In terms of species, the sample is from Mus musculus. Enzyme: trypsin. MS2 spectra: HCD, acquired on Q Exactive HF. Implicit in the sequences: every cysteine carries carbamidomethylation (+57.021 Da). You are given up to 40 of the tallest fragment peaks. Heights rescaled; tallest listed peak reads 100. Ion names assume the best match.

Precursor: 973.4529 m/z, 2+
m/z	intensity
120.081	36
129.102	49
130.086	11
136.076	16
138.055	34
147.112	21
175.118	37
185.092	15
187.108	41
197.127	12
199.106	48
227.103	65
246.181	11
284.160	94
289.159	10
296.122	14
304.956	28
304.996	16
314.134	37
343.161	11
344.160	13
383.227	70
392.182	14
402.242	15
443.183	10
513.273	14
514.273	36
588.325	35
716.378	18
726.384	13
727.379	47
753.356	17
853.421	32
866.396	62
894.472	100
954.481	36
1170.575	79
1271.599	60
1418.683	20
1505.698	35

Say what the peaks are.
  175.118 y_1
  289.159 y_2
  402.242 y_3
  588.325 y_4
  716.378 y_5
  853.421 y_6
  954.481 y_7
  1271.599 y_10
  1418.683 y_11
  1505.698 y_12
  753.356 y_12^2
  866.396 y_14^2
  187.108 a_2
  284.160 a_3
  197.127 int VP
  199.106 int PE-CO
  227.103 int PE
  296.122 int PES-H2O
  314.134 int PES
  120.081 imm(F)

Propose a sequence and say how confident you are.
DVPESFTSETHQWLNR
ID confidence: 99%

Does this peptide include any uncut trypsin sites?
There are none.